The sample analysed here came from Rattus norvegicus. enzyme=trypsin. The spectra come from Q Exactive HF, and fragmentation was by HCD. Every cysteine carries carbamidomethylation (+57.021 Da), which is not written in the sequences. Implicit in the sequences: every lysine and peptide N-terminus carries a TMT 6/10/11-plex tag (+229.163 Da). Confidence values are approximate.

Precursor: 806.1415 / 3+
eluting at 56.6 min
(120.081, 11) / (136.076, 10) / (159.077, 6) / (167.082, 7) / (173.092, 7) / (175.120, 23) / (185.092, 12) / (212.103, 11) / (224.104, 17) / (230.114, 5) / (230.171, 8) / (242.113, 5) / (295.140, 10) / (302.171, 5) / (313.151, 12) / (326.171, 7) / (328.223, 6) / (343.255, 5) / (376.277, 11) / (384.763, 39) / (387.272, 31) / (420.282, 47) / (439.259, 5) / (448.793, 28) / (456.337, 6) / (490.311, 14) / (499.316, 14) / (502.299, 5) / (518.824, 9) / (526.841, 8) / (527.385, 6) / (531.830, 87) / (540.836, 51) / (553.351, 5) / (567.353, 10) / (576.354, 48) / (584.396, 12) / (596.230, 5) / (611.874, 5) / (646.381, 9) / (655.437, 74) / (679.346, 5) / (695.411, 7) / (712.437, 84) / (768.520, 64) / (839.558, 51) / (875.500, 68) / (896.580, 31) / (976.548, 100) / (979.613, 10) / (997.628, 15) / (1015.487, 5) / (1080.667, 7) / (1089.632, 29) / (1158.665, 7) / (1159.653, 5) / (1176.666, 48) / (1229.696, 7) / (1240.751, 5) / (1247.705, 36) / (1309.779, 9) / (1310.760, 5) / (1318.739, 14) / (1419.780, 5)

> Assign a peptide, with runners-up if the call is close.
- LLAGALAGTTAASLTYPLDLVR (very strong)

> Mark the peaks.
immonium Y = 136.076 | GT internal = 159.077 | TA internal = 173.092 | y1 = 175.120 | AGT-H2O internal = 212.103 | AGT internal = 230.114 | intact tag = 230.171 | SLT internal = 302.171 | PLD internal = 326.171 | b1 = 343.255 | y3 = 387.272 | PLDL internal = 439.259 | b2 = 456.337 | y4 = 502.299 | b4 = 584.396 | b5 = 655.437 | y6-NH3 = 695.411 | y6 = 712.437 | b6 = 768.520 | b7 = 839.558 | y7 = 875.500 | b8 = 896.580 | y8 = 976.548 | b9-H2O = 979.613 | b9 = 997.628 | b10-H2O = 1080.667 | y9 = 1089.632 | y10-H2O = 1158.665 | y10 = 1176.666 | y11-H2O = 1229.696 | b12 = 1240.751 | y11 = 1247.705 | b13-H2O = 1309.779 | y12 = 1318.739 | y13 = 1419.780

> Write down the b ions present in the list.
b1, b2, b4, b5, b6, b7, b8, b9 and b12.

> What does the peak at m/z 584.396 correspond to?
The annotation at m/z 584.396 is b4, which stands for the first 4 residues (LLAG), charge 1+.